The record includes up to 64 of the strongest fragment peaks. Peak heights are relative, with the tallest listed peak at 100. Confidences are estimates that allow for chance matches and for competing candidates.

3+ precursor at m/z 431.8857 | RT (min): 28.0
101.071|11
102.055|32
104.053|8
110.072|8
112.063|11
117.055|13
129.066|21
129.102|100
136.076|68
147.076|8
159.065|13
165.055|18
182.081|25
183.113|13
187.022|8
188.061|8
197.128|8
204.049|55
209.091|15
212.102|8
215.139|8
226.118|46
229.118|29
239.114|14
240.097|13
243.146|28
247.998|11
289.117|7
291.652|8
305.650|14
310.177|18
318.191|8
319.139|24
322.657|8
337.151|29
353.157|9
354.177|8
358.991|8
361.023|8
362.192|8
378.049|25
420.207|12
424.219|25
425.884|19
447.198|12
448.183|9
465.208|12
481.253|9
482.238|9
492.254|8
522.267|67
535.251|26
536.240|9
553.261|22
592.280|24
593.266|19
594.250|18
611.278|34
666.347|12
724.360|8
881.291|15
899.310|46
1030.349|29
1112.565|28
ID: QQNKELENKY
Certainty: confident, 99%
Lower-ranked matches: n/a
Mods: none | Molecular formula: C55H88N16O20 | Monoisotopic mass: 1292.6361 Da | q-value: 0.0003 | Protein: Golgin subfamily B member 1 (GOLGB1, Q14789) | Position in protein: 2560-2569 | Species: Homo sapiens | Measured neutral mass: 1292.635 Da
Fragment ions:
- 182.081: y_1
- 310.177: y_2
- 424.219: y_3
- 553.261: y_4
- 666.347: y_5
- 1112.565: b_9
- 147.076: y_2-NH3²⁺
- 535.251: y_4-H2O
- 536.240: y_4-NH3
- 239.114: b_2-H2O
- 240.097: b_2-NH3
- 353.157: b_3-H2O
- 481.253: b_4-H2O
- 482.238: b_4-NH3
- 611.278: b_5-NH3
- 305.650: b_5-H2O²⁺
- 724.360: b_6-NH3
- 362.192: b_6-H2O²⁺
- 101.071: a_1
- 425.884: prec-H2O³⁺
- 102.055: immonium E
- 136.076: immonium Y

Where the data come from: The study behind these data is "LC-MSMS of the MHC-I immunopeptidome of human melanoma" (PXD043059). The origin of the sample is Homo sapiens. Conditions of this sample: extract: MHC class I immunoprecipitated peptides. No protease was used to prepare these peptides. Measured on orbitrap.